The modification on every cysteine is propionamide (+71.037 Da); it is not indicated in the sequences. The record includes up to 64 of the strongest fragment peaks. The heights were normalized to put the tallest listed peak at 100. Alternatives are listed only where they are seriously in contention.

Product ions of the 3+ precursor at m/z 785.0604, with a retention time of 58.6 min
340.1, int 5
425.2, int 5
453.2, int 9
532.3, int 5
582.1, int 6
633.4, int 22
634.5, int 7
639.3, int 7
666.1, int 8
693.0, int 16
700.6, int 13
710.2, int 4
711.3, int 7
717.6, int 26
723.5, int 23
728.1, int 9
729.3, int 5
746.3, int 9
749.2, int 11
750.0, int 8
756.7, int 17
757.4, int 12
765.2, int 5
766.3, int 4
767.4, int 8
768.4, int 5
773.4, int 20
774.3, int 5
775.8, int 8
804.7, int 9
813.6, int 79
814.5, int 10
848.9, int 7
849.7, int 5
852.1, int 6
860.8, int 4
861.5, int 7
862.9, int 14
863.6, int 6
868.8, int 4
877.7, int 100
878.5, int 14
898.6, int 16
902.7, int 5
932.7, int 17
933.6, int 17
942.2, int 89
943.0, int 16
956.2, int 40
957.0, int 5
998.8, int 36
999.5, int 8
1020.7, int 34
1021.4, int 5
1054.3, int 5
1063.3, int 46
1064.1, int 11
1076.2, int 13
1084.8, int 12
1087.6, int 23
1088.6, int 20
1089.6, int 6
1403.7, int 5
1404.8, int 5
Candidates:
- EVEIEGAGALHEGEWITLNGTK (confidence 99%)
Modifications: none
Elemental formula: C103H161N27O36
Precursor error: -0.2 ppm
Share of listed intensity explained: 54%
Bonds covered: 12 of 21
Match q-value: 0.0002
Precursor neutral mass: 2352.159 Da
Residues the ladder does not order: E1-V2, G8-A9, H11-E14, L18-K22
Assigned peaks:
* 877.7 = y17(2+)
* 942.2 = y18(2+)
* 813.6 = y15(2+)
* 1063.3 = y20(2+)
* 998.8 = y19(2+)
* 633.4 = y6
* 932.7 = y8
* 693.0 = y12(2+)
* 757.4 = a8
* 749.2 = y13(2+)
* 453.2 = b4-H2O
* 804.7 = b15(2+) or y15-H2O(2+)
* 746.3 = y7
* 666.1 = y19(3+)
* 767.4 = b8-H2O
* 848.9 = y16(2+)
* 639.3 = b6-H2O
* 634.5 = y6+i
* 852.1 = b16-H2O(2+)
* 902.7 = b17-H2O(2+)
* 340.1 = b3-H2O
* 1403.7 = b14-H2O
* 532.3 = y5
* 1404.8 = b14-H2O+i
* 768.4 = b8-H2O+i
* 860.8 = b16(2+)
* 710.2 = b7-H2O

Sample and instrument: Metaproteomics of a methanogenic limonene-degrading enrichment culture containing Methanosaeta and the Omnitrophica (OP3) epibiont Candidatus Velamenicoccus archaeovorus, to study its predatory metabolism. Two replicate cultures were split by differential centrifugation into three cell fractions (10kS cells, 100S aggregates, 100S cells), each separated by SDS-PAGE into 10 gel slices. Recorded for this sample: run type: fraction series; organism: Methanosaeta and Candidatus Velamenicoccus archaeovorus (enrichment culture); material: cells; medium: methanogenic medium with limonene as carbon source; extract: 10 000 S pellet (10kS cells); fraction: gel slice 02. Digestion enzyme: trypsin. The mass spectrometer used was LTQ Orbitrap Velos, with CID as the fragmentation method. MS2 resolution: low (0.5 m/z tolerance).